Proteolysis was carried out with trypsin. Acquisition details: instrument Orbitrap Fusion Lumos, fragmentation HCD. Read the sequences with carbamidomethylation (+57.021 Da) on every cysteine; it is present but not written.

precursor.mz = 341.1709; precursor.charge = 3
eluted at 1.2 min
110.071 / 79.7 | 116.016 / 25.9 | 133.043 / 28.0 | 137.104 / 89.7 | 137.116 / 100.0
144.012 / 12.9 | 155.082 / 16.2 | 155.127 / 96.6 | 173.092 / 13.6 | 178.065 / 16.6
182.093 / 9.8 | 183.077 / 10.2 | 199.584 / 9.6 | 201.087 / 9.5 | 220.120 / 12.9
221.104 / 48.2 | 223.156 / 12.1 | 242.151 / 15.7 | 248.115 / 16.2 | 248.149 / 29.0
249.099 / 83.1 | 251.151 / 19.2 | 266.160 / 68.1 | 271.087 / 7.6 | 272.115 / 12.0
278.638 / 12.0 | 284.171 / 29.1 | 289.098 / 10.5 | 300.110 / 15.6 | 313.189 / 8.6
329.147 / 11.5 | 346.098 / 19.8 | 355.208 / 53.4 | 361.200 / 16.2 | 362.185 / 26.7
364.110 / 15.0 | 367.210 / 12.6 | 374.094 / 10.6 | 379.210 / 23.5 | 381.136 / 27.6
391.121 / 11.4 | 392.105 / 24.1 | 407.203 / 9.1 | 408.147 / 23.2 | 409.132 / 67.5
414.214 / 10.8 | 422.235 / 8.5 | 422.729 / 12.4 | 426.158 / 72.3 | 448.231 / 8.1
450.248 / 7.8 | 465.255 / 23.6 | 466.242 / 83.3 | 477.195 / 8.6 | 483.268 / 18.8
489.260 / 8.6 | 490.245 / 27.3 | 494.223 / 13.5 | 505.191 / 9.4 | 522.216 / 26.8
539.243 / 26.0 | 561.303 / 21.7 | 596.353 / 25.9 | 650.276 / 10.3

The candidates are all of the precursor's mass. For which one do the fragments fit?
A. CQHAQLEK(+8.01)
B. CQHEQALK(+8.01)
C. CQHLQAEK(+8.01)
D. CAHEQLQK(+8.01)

C
In terms of matched b and y ions, the counts are 7 for A, 5 for B, 9 for C and 1 for D.

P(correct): 0.99
Peak annotations:
- H immonium, 110.07
- a1, 133.04
- y1-H2O, 137.12
- y1, 155.13
- internal-AE-CO, 173.09
- internal-AE-H2O, 183.08
- internal-AE, 201.09
- internal-HL-CO, 223.16
- internal-LQ, 242.15
- internal-HL, 251.15
- y2-H2O, 266.16
- b2-H2O, 271.09
- y2, 284.17
- b2, 289.10
- internal-LQA, 313.19
- internal-QAE, 329.15
- y3, 355.21
- y6++, 367.21
- internal-QHL, 379.21
- b3-H2O, 408.15
- b3-NH3, 409.13
- y7-H2O++, 422.24
- y7-NH3++, 422.73
- b3, 426.16
- internal-HLQA, 450.25
- y4-H2O, 465.26
- y4-NH3, 466.24
- y4, 483.27
- b4-NH3, 522.22
- b4, 539.24
- y5, 596.35
- b5-NH3, 650.28